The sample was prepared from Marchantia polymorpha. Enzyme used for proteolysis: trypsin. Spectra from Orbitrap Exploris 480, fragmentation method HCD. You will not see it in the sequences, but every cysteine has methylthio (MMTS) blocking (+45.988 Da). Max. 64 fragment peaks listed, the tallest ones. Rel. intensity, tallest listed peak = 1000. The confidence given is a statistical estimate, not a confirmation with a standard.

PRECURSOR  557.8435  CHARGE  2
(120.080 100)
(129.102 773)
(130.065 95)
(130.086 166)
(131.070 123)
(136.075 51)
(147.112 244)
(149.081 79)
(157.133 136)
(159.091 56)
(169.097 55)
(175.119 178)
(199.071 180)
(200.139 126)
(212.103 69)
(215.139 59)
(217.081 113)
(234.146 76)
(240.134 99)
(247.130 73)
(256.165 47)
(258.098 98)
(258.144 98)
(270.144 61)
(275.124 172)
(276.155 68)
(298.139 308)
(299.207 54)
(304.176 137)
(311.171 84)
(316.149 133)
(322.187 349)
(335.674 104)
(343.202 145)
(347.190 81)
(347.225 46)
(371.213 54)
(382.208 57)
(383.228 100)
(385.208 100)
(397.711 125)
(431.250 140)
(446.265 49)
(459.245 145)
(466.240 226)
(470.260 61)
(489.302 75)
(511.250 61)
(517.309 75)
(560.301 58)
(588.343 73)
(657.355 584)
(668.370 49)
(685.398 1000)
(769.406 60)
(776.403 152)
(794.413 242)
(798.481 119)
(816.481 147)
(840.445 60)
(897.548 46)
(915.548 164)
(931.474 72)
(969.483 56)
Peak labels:
147.112: y1 +K
234.146: y2 +S
347.225: y3 +L
489.302: y5 +AA
816.481: y8 +DLV
915.548: y9 +V
200.139: b2 +AK
299.207: b3 +V
129.102: y1-H2O
130.086: y1-NH3
Call: AKVDLVAALSK (probable, 90%)
Precursor mass error: -3.0 ppm | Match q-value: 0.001 | Measured neutral mass: 1113.672 Da | Residues the ladder does not order: A1-K2, D4-V6